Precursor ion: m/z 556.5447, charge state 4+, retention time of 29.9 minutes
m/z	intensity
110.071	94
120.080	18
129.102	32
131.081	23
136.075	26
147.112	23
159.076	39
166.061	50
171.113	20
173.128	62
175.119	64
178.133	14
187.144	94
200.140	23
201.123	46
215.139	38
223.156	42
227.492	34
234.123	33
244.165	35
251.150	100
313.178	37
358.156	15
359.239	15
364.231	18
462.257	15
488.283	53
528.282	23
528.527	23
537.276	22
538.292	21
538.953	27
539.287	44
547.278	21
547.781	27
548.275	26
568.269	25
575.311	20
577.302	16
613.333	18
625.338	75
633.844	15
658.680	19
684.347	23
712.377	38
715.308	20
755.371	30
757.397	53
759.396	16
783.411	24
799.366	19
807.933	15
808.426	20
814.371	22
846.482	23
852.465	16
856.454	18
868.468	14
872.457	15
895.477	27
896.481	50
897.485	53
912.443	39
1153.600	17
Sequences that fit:
1. LHLGSTPHNLTEANIHELAR - very strong, 99%
Mods: none; Molecular formula: C96H155N31O30; Theoretical neutral mass: 2222.1556 Da; Bonds covered: 12 of 19; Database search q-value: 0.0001; Stretches of unproven order: L1-H2, G4-T6, H8-N9, T11-E12, N14-I15, L18-A19
Peak annotations: 175.119 (y1); 359.239 (y3); 488.283 (y4); 625.338 (y5); 313.178 (y5^2+); 852.465 (y7); 462.257 (y8^2+); 1153.600 (y10); 577.302 (y10^2+); 633.844 (y11^2+); 759.396 (y13^2+); 807.933 (y14^2+); 538.953 (y14^3+); 251.150 (b2); 364.231 (b3); 223.156 (a2); 110.071 (immonium H); 539.287 (y14^3+ 13C)

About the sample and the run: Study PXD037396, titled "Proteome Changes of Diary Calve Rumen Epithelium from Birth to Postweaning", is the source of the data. Origin (species): Bos taurus. Sample details: strain: Holstein; material: rumen epithelium. Protein cleavage by trypsin. Acquisition details: instrument Q Exactive HF, fragmentation HCD.